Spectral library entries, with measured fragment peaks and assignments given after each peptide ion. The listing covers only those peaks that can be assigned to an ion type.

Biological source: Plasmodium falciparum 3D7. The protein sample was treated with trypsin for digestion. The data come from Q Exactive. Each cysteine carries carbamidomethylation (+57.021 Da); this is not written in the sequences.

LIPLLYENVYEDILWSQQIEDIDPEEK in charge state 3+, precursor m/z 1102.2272
m/z 227.103 h 21 id int. PE
m/z 227.176 h 6 id b2
m/z 257.125 h 4 id int. QQ
m/z 258.145 h 13 id y2-H2O
m/z 276.156 h 17 id y2
m/z 324.229 h 13 id b3
m/z 342.131 h 4 id int. DPE
m/z 343.162 h 4 id int. ENV
m/z 344.158 h 10 id int. SQQ
m/z 356.146 h 12 id int. PEE
m/z 387.186 h 6 id y3-H2O
m/z 408.141 h 8 id int. YED
m/z 409.318 h 4 id a4
m/z 437.314 h 8 id b4
m/z 471.172 h 4 id int. DPEE
m/z 484.242 h 5 id y4-H2O
m/z 487.293 h 7 id int. PLLY
m/z 502.252 h 100 id y4
m/z 550.399 h 5 id b5
m/z 599.271 h 4 id y5-H2O
m/z 616.335 h 8 id int. PLLYE
m/z 617.279 h 23 id y5
m/z 713.460 h 6 id b6
m/z 730.368 h 15 id y6
m/z 845.390 h 14 id y7
m/z 956.425 h 4 id y8-H2O
m/z 974.432 h 24 id y8
m/z 1055.608 h 9 id b9
m/z 1087.516 h 18 id y9
m/z 1198.547 h 10 id y10-NH3
m/z 1215.581 h 6 id y10
m/z 1326.607 h 5 id y11-NH3
m/z 1413.652 h 4 id y12-NH3
m/z 1430.661 h 12 id y12
m/z 1462.750 h 11 id b12
m/z 1575.827 h 4 id b13
m/z 1616.743 h 9 id y13
Match confidence: high, 90%

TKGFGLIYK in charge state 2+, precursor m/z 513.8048
m/z 74.061 h 8 id a1
m/z 84.081 h 51 id imm K-NH3
m/z 86.097 h 80 id imm L/I
m/z 101.108 h 2 id imm K
m/z 120.081 h 19 id imm F
m/z 129.102 h 100 id y1-H2O
m/z 130.086 h 13 id y1-NH3
m/z 136.076 h 25 id imm Y
m/z 147.113 h 18 id y1
m/z 212.140 h 3 id b2-H2O
m/z 230.150 h 5 id b2
m/z 262.119 h 5 id int. GFG
m/z 310.177 h 9 id y2
m/z 375.203 h 7 id int. GFGL
m/z 423.260 h 2 id y3
m/z 797.457 h 10 id y7
Match confidence: high, 95%

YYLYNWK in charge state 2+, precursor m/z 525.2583
m/z 84.081 h 15 id imm K-NH3
m/z 86.097 h 42 id imm L/I
m/z 87.056 h 6 id imm N
m/z 129.102 h 14 id y1-H2O
m/z 130.086 h 6 id y1-NH3
m/z 136.076 h 100 id imm Y
m/z 147.113 h 9 id y1
m/z 159.092 h 5 id imm W
m/z 249.160 h 5 id int. YL-CO
m/z 277.155 h 4 id int. YL
m/z 299.139 h 19 id a2
m/z 316.166 h 1 id y2-NH3
m/z 327.134 h 3 id b2
m/z 333.192 h 8 id y2
m/z 391.198 h 4 id int. LYN
m/z 430.208 h 2 id y3-NH3
m/z 447.235 h 5 id y3
m/z 610.299 h 5 id y4
m/z 723.383 h 6 id y5
m/z 886.444 h 2 id y6
Match confidence: very high, 99%